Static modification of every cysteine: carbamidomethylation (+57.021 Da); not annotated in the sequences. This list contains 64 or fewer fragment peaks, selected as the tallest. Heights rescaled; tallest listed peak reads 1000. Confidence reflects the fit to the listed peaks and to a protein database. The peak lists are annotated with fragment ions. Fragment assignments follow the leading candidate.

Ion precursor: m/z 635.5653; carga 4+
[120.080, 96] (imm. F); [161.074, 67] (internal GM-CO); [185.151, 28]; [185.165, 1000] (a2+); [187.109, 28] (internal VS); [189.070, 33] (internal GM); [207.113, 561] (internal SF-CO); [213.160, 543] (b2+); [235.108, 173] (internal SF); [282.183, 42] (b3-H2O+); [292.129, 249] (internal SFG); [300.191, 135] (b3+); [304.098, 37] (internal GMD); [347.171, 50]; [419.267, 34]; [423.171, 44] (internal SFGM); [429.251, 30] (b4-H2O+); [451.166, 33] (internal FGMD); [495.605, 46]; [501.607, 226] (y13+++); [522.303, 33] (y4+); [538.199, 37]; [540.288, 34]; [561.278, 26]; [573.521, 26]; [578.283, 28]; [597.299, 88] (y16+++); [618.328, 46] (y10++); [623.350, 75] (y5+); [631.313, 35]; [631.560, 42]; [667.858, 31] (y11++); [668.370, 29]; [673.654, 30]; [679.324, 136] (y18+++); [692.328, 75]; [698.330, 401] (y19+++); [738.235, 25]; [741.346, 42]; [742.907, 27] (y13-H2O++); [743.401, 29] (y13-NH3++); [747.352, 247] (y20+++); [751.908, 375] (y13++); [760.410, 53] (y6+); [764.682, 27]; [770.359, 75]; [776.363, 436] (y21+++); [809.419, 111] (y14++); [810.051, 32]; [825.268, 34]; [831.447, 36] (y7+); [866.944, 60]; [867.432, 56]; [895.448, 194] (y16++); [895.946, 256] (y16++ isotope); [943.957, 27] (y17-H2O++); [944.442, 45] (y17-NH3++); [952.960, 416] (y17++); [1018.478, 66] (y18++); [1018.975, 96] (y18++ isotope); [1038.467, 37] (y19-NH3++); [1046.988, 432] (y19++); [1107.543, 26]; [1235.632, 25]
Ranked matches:
* LVSFGMDGDDPAVKEFAHTLYAR, very strong, 99%
Modifications: none
Molecular formula: C114H171N29O35S
Monoisotopic mass: 2538.2213 Da
Precursor mass error: +4.2 ppm
Backbone bonds with an ion: 14 of 22
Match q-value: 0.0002
Residues the ladder does not order: L1-V2, G8-D9, P11-A12, K14-F16, L20-R23

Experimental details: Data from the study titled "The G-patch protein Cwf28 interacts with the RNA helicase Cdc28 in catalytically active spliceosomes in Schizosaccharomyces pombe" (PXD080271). Source species: Schizosaccharomyces pombe. Experimental condition: strain: h- cwf28-TAP::KanMX4; genotype: Cwf28 C-terminally TAP-tagged; material: tandem affinity purification eluate from cells; treatment: bait: Cwf28-TAP; medium: YE + 5S, 32 °C; extract: tandem affinity purification, tryptic digest. Digestion: trypsin. The peptide ions were fragmented by HCD; the mass spectrometer was LTQ Orbitrap Elite.